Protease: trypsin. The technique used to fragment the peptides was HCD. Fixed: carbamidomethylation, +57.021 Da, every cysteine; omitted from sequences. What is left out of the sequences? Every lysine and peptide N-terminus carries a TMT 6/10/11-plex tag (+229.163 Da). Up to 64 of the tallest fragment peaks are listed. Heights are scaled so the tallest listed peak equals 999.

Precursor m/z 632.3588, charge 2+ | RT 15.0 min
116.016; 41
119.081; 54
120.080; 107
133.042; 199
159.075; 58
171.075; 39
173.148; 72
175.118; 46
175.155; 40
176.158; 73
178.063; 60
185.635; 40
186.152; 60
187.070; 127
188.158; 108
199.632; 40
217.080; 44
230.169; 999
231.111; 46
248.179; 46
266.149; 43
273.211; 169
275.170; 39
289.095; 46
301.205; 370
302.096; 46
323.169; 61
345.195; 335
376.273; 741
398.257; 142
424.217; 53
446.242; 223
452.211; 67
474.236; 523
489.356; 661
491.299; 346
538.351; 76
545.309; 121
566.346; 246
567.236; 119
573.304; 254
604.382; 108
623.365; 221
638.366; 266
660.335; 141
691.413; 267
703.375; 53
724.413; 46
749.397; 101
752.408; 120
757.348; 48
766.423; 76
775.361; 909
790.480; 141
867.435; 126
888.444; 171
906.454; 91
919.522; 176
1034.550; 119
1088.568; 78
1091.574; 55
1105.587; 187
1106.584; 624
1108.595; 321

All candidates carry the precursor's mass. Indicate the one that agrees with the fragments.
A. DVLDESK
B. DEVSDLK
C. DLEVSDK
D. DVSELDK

B, DEVSDLK.

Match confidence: 99%
Labelled peaks: whole tag 230.169, b1 345.195, y1 376.273, a2 446.242, b2 474.236, y2 489.356, a3 545.309, b3 573.304, y3 604.382, b4 660.335, y4 691.413, b5-H2O 757.348, b5 775.361, y5 790.480, b6 888.444, y6 919.522